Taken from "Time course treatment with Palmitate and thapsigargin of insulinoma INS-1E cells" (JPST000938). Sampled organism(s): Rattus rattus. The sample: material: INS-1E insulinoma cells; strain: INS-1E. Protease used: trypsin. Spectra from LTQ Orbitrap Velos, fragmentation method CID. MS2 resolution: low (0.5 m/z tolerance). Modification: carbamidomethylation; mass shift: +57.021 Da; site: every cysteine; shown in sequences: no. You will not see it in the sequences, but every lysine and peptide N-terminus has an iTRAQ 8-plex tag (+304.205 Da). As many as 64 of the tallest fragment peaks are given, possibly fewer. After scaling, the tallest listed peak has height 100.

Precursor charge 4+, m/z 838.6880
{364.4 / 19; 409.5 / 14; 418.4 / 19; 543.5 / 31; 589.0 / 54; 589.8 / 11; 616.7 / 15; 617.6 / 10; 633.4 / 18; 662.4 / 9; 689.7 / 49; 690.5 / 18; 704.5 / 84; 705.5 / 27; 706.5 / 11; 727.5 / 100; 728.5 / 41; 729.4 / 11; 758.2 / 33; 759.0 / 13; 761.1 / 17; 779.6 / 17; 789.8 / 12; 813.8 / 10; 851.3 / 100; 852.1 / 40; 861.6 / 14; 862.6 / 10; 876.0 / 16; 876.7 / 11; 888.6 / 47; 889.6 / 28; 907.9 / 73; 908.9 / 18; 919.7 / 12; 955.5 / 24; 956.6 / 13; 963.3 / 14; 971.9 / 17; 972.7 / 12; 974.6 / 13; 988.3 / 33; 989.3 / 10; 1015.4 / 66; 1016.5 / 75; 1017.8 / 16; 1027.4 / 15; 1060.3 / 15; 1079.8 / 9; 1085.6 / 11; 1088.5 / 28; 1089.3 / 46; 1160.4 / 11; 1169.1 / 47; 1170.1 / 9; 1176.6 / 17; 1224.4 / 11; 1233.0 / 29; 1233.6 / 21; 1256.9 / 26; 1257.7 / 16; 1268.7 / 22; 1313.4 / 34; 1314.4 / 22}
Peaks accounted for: 364.4 = y6^2; 418.4 = b1; 589.0 = b9^2; 633.4 = b4; 689.7 = y12^2; 704.5 = b5; 705.5 = b5+i; 727.5 = y6; 728.5 = y6+i; 758.2 = y13^2; 851.3 = y15^2; 888.6 = b7; 889.6 = b7+i; 907.9 = y16^2; 919.7 = b15^2; 955.5 = y8; 956.6 = y8+i; 988.3 = b16^2; 1015.4 = y18^2; 1016.5 = b8; 1088.5 = y19^2; 1176.6 = b9; 1256.9 = b21^2; 1313.4 = b22^2
Peptide matches:
* LGGTALAQCFSQLGEHPPDLDLPENLVR - 0.99
Mods: only the fixed ones
Mass error: -0.2 ppm
Cleavages seen: 14 of 27
Protein: Phosphoribosylformylglycinamidine synthase (Pfas, D4AB17)